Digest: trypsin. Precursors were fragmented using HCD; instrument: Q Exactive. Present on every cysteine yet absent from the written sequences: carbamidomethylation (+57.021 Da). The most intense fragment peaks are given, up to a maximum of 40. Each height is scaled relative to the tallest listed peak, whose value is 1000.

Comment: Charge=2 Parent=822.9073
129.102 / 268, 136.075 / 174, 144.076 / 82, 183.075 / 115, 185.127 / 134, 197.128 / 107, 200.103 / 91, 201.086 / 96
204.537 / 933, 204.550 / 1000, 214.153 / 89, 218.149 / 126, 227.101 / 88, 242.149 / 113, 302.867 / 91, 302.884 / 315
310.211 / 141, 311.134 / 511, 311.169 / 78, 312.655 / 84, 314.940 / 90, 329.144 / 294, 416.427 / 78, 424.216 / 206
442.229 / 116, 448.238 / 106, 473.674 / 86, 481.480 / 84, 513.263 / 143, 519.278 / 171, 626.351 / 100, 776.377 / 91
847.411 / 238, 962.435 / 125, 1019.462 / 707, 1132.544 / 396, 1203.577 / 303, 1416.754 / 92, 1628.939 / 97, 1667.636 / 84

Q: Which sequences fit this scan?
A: EAQLALGN(+0.98)AAADATEAK
Assignment confidence: fairly high
Other contenders: nothing close

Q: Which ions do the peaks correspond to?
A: 129.102 y1-H2O; 183.075 b2-H2O; 185.127 int(LA); 200.103 int(AQ); 201.086 b2; 214.153 int(QL-CO); 218.149 y2; 242.149 int(QL); 311.134 b3-H2O; 329.144 b3; 442.229 b4; 448.238 y4; 513.263 b5; 519.278 y5; 626.351 b6; 776.377 y8; 847.411 y9; 962.435 y10; 1019.462 y11; 1132.544 y12; 1203.577 y13

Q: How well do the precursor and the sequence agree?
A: m/z (calc) = 822.9074; error = -0.1 ppm.

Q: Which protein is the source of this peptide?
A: Laminin subunit gamma-1 (Lamc1, P02468), residues 1405 to 1421.

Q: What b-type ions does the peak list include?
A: b2, b3, b4, b5 and b6.